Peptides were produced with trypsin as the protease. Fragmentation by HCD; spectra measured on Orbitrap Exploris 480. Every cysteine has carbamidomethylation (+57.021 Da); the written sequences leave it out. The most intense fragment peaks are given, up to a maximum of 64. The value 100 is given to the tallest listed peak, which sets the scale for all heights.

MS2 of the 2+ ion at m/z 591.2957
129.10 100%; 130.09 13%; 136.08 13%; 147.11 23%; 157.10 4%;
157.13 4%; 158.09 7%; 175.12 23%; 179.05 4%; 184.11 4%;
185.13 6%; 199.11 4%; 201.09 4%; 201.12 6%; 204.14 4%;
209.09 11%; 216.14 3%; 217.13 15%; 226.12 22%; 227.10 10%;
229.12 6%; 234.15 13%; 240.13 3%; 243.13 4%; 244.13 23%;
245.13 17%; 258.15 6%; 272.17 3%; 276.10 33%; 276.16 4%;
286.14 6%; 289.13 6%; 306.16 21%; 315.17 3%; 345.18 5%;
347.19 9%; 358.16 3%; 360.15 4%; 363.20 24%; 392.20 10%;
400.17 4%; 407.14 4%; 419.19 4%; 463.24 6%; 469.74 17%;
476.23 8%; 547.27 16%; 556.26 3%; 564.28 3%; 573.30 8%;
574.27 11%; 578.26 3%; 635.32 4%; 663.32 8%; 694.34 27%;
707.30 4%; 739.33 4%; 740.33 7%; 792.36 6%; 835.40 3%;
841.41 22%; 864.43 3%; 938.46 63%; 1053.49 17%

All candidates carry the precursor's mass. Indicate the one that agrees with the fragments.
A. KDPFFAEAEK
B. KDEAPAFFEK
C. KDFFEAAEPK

A, which is KDPFFAEAEK. Matches (b and y ions) = 13 for A, 6 for B and 6 for C.

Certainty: near certain
Matched peaks:
- 129.10: y1-H2O
- 130.09: y1-NH3
- 147.11: y1
- 216.14: a2
- 226.12: b2-H2O
- 227.10: b2-NH3
- 244.13: b2
- 258.15: y2-H2O
- 276.16: y2
- 347.19: y3
- 360.15: internal DPF
- 392.20: internal PFF
- 419.19: internal FAEA
- 463.24: internal PFFA
- 469.74: y8++
- 476.23: y4
- 547.27: y5
- 635.32: b5
- 663.32: internal PFFAEA
- 694.34: y6
- 835.40: b7
- 841.41: y7
- 938.46: y8
- 1053.49: y9